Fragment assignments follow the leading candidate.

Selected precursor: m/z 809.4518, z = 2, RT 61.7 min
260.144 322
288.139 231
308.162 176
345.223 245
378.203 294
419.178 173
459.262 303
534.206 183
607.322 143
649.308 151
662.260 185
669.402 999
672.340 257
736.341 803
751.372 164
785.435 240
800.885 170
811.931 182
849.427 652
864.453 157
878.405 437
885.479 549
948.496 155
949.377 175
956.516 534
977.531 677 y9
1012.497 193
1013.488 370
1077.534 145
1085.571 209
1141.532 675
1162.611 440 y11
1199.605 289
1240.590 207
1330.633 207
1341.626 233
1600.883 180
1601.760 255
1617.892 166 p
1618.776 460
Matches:
#1 QTIIGQPMSVTITTK (confidence 0.60)
#2 other (confidence 0.40)
Observed mass: 1616.889 Da

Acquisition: The sample analysed here came from Homo sapiens. Sample details: material: cerebral cortex; clinical group: chronic traumatic encephalopathy; extract: sarkosyl-insoluble fraction. Digested with trypsin. Instrument used: timsTOF Pro.